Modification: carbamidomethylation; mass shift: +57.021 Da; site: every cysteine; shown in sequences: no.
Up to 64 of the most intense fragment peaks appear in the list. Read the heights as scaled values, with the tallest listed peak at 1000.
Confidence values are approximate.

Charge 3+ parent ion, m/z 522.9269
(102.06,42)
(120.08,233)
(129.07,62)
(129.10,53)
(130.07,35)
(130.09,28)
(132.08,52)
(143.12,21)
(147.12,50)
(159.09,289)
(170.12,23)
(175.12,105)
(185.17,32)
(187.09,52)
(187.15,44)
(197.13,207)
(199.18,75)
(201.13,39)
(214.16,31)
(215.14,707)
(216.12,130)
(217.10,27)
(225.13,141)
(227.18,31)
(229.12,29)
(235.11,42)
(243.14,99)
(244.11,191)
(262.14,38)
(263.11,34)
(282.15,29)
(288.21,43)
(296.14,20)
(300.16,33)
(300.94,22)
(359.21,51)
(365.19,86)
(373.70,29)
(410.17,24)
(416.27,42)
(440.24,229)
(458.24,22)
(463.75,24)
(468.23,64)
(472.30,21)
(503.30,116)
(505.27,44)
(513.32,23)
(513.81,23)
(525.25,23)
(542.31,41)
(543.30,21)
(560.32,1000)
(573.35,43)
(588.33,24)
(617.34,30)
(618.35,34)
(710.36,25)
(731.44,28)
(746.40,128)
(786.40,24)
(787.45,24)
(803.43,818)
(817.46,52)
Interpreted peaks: 147.12 y1 +K, 262.14 y2 +D, 505.27 y4 +KD, 618.35 y5 +I, 731.44 y6 +I, 710.36 y12²⁺, 263.11 b2 +FD, 129.10 y1-H2O, 130.09 y1-NH3, 235.11 a2, 102.06 immonium E, 120.08 immonium F
Assignment: FDENACVIIKDDK, probable
Calculated mass: 1565.7396 Da; Share of listed intensity explained: 11%; Bond coverage: 7 of 12; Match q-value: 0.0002; Source protein: Large ribosomal subunit protein uL14 (rplNA, A0A1D2JVB3); Species: Brochothrix thermosphacta; Observed mass: 1565.759 Da
Probable co-eluting peptide: EIGWGSQIR (2+, m/z 523.29): 175.12 y1, 243.14 b2, 288.21 y2, 300.16 b3, 416.27 y3, 503.30 y4, 560.32 y5, 746.40 y6, 803.43 y7

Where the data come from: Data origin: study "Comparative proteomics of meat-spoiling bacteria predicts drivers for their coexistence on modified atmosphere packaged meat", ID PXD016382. Sample conditions: material: bacterial cells; medium: meat simulation medium; time: exponential growth phase. For digestion, trypsin was used. Mass spectrometer Q Exactive HF-X, fragmentation HCD.